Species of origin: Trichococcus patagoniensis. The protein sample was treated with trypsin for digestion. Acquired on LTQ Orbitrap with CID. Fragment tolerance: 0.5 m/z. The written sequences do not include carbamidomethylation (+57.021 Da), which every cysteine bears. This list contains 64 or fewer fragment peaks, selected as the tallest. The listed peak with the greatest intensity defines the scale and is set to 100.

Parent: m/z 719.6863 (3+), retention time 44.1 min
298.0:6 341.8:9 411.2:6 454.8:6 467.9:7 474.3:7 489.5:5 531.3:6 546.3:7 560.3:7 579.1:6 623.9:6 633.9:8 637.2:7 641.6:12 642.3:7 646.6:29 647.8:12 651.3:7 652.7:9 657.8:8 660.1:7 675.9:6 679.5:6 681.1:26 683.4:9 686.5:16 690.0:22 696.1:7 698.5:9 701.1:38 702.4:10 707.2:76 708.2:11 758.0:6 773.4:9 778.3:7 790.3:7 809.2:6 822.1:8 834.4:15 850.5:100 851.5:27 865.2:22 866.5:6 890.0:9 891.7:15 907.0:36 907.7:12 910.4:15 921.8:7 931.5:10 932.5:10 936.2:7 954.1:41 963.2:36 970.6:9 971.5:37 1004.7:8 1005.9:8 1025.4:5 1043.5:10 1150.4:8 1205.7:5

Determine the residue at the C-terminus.
K, lysine.

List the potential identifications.
ACEETLFRDGLSAFADVQK (prob. 99%)

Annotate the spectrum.
560.3	y5
646.6	b11++
681.1	b12-H2O++
707.2	y6
708.2	y6 isotope
778.3	y7
790.3	b14-H2O++
834.4	y15++
865.2	y8
890.0	y16-H2O++
963.2	y17++
1005.9	b18++
1043.5	y18++
1150.4	y11

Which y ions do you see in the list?
y5, y6, y7, y8, y11, y15, y17 and y18.

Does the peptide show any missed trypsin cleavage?
1 missed: after R8.

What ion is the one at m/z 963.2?
m/z 963.2 = y17++; the last 17 residues (EETLFRDGLSAFADVQK), charge 2+.

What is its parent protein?
Glycerol dehydrogenase (C8U37_10421, A0A2T5INH3), residues 204 to 222.